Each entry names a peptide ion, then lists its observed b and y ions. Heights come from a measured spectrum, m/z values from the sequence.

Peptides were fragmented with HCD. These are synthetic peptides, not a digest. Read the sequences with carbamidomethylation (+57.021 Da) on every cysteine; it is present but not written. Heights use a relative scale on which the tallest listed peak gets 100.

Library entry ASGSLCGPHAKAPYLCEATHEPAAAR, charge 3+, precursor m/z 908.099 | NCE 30
175.119	23	y1
303.130	7	b4
376.196	30	y7(2+)
388.230	10	y4
426.720	16	y8(2+)
462.238	8	y9(2+)
485.283	100	y5
526.760	9	y10(2+)
606.775	24	y11(2+)
614.326	42	y6
663.317	18	y12(2+)
699.335	8	b14(2+)
751.385	54	y7
755.877	9	b15(2+)
793.375	35	y14(2+)
828.894	25	y15(2+)
852.432	51	y8
867.378	11	b9
892.941	22	y16(2+)
900.414	8	b17(2+)
923.469	38	y9
928.460	24	y17(2+)
935.932	16	b18(2+)
938.415	23	b10
996.989	9	y18(2+)
1045.516	9	y19(2+)
1052.512	26	y10
1054.986	9	b20(2+)
1066.510	20	b11
1074.026	27	y20(2+)
1119.507	37	b21(2+)
1137.547	18	b12
1154.042	16	y21(2+)
1212.543	43	y11
1325.627	8	y12
1585.743	6	y14

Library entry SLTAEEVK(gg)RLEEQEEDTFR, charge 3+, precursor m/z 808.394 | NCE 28
175.119	14	y1
201.123	74	b2
302.171	28	b3
423.235	31	y3
502.251	7	b5
538.262	12	y4
631.293	8	b6
667.305	21	y5
726.342	38	y11(2+)
796.347	10	y6
847.411	39	y12(2+)
896.945	25	y13(2+)
924.406	21	y7
961.466	58	y14(2+)
1025.987	76	y15(2+)
1053.448	48	y8
1061.506	56	y16(2+)
1112.030	100	y17(2+)
1182.491	14	y9

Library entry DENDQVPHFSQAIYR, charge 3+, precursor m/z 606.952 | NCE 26
175.119	2	y1
245.077	39	b2
338.182	3	y2
359.120	4	b3
451.266	3	y3
474.147	6	b4
511.264	21	y8(2+)
522.303	6	y4
559.791	100	y9(2+)
602.205	3	b5
609.325	26	y10(2+)
650.362	3	y5
673.354	11	y11(2+)
701.274	2	b6
730.868	26	y12(2+)
737.394	9	y6
787.889	72	y13(2+)
884.462	13	y7
1021.521	3	y8
1118.574	32	y9
1217.643	1	y10

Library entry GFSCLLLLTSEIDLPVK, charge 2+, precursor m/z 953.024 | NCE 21
147.113	11	y1
343.234	57	y3
456.318	30	y4
565.244	13	b5
571.345	10	y5
678.328	37	b6
684.429	14	y6
791.412	49	b7
813.472	10	y7
900.504	60	y8
904.496	43	b8
1001.551	95	y9
1005.544	22	b9
1114.635	100	y10
1227.719	84	y11
1340.804	43	y12
1449.729	17	b13
1453.888	13	y13
1562.813	14	b14

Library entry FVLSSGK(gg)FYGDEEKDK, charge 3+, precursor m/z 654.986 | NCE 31
147.113	10	y1
247.144	34	b2
262.140	6	y2
360.228	3	b3
390.235	3	y3
519.277	5	y4
648.320	10	y5
686.823	8	y10(2+)
715.333	18	y11(2+)
758.849	28	y12(2+)
763.347	5	y6
802.365	61	y13(2+)
820.368	26	y7
858.907	100	y14(2+)
908.442	13	y15(2+)
983.432	26	y8
1130.500	26	y9

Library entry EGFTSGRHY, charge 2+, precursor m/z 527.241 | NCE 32
182.081	41	y1
187.071	23	b2
310.151	6	y5(2+)
319.140	10	y2
334.140	6	b3
360.675	27	y6(2+)
434.209	17	y7(2+)
436.704	11	b8(2+)
462.720	12	y8(2+)
475.241	6	y3
532.263	33	y4
619.295	90	y5
720.342	100	y6
735.342	8	b7
867.411	12	y7
872.401	6	b8
924.432	10	y8

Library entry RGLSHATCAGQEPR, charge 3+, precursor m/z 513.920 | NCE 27
175.119	5	y1
272.172	76	y2
276.156	100	b5(2+)
311.675	65	b6(2+)
327.214	5	b3
362.198	52	b7(2+)
401.214	10	y3
409.185	13	y7(2+)
414.246	6	b4
442.214	37	b8(2+)
459.709	13	y8(2+)
477.732	23	b9(2+)
495.227	8	y9(2+)
506.243	11	b10(2+)
529.273	10	y4
551.305	39	b5
570.272	26	b11(2+)
586.294	59	y5
622.342	15	b6
634.794	54	b12(2+)
657.331	49	y6
723.390	10	b7
817.362	62	y7
918.410	56	y8
989.447	15	y9

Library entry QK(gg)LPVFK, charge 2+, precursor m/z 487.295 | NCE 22
147.113	34	y1
294.181	45	y2
371.204	10	b2
393.250	6	y3
423.266	4	y6(2+)
484.288	13	b3
490.302	100	y4
603.386	47	y5
680.409	10	b5
827.477	17	b6

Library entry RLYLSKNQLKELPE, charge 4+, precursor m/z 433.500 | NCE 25
148.060	11	y1
245.113	37	y2
270.192	5	b2
433.256	63	b3
433.582	5	y11(3+)
438.259	2	b7(2+)
458.602	22	b11(3+)
496.296	100	b12(3+)
502.288	5	b8(2+)
528.647	4	b13(3+)
546.340	9	b4
558.830	17	b9(2+)
615.335	3	y5
622.877	12	b10(2+)
633.372	5	b5
649.869	1	y11(2+)
687.399	17	b11(2+)
761.467	2	b6

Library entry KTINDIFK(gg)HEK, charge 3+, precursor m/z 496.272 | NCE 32
147.113	18	y1
207.111	2	y3(2+)
230.150	6	b2
276.155	17	y2
328.180	6	y4(2+)
343.234	2	b3
401.714	22	y5(2+)
413.214	59	y3
457.277	4	b4
458.256	32	y6(2+)
515.769	9	y7(2+)
572.304	75	b5
572.791	40	y8(2+)
606.330	3	b9(2+)
629.333	32	y9(2+)
655.352	65	y4
670.852	13	b10(2+)
679.857	51	y10(2+)
685.388	17	b6
802.421	100	y5
832.456	6	b7
915.505	15	y6
1030.532	24	y7
1144.575	45	y8

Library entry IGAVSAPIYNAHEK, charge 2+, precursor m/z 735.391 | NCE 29
147.113	2	y1
171.113	21	b2
242.150	41	b3
276.155	3	y2
341.218	6	b4
413.214	11	y3
428.250	1	b5
484.251	6	y4
486.251	15	y8(2+)
499.287	4	b6
521.769	3	y9(2+)
565.285	1	y10(2+)
598.294	7	y5
614.820	1	y11(2+)
761.358	16	y6
874.442	5	y7
971.495	100	y8
1042.532	24	y9
1129.564	54	y10
1228.632	6	y11
1356.691	4	y13

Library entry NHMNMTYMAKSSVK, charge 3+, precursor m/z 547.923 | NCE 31
147.113	55	y1
246.181	5	y2
252.109	80	b2
274.674	2	y5(2+)
310.192	12	y6(2+)
314.620	2	b5(2+)
333.213	9	y3
365.144	14	b6(2+)
375.713	25	y7(2+)
383.150	21	b3
420.245	40	y4
457.244	31	y8(2+)
497.193	53	b4
507.768	11	y9(2+)
573.288	8	y10(2+)
619.377	96	y6
628.233	49	b5
630.310	19	y11(2+)
695.830	46	y12(2+)
698.794	6	b12(2+)
729.281	37	b6
750.418	100	y7
764.359	6	y13(2+)
892.344	31	b7
913.481	58	y8
1014.529	22	y9
1023.385	8	b8
1094.422	9	b9
1145.569	6	y10
1259.612	3	y11

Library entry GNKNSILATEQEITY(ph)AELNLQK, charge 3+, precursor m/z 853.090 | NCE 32
147.113	13	y1
172.072	2	b2
275.171	14	y2
300.167	6	b3
388.255	19	y3
399.727	1	b8(2+)
414.210	7	b4
501.242	10	b5
502.298	41	y4
514.772	3	b10(2+)
578.801	3	b11(2+)
580.273	40	y9(2+)
614.326	28	b6
615.382	31	y5
636.815	20	y10(2+)
643.323	7	b12(2+)
727.410	31	b7
744.425	31	y6
798.447	27	b8
815.462	57	y7
899.495	13	b9
907.422	2	b16(2+)
972.472	3	y16(2+)
1028.537	11	b10
1058.492	55	y8
1156.596	6	b11
1159.539	100	y9
1272.624	32	y10
1285.638	16	b12
1398.722	4	b13
1401.666	9	y11

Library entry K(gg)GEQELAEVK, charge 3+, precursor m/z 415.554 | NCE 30
147.113	29	y1
215.108	4	b3(2+)
223.634	2	y4(2+)
246.181	54	y2
279.138	2	b4(2+)
280.176	6	y5(2+)
300.167	26	b2
343.659	2	b5(2+)
375.224	16	y3
429.209	33	b3
446.261	100	y4
500.241	3	b8(2+)
557.268	28	b4
559.345	45	y5
686.310	36	b5
688.388	19	y6
816.446	3	y7